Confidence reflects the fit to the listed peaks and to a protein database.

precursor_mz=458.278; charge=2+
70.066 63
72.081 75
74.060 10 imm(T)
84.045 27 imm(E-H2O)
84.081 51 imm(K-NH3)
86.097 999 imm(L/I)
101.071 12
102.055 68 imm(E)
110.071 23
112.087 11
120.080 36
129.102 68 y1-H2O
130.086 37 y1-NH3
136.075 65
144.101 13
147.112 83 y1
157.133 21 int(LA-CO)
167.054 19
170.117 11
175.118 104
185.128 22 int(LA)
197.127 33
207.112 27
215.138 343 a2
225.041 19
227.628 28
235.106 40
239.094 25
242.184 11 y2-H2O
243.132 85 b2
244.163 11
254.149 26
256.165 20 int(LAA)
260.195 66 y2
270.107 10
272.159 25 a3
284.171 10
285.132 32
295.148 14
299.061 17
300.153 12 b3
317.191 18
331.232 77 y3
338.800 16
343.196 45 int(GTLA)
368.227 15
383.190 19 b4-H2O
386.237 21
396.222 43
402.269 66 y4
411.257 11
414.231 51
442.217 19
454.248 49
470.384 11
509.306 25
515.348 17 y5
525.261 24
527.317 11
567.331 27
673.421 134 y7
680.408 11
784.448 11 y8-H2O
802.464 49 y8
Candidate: LEGTLAALK (99%)
Modified residues: none
Chemical formula: C41H74N10O13
Calculated mass: 914.5437 Da
Explained intensity: 69%
Bonds covered: 8 of 8
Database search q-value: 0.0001
From protein: DUF4398 domain-containing protein (NITMOv2_0279, A0A0K2G6Y9)
Position in protein: 55-63
Observed mass: 914.541 Da

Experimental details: Taxonomy: Nitrospira moscoviensis. The sample: run type: fraction series; strain: M-1; genome: NZ_CP011801.1; material: cells; medium: NOB mineral salts medium with nitrite; setting: membrane bioreactor, steady state; extract: soluble protein fraction, high pH reversed-phase fractionated; fraction: high pH fraction 4. Digested with trypsin. Mass spectrometer used: Q Exactive.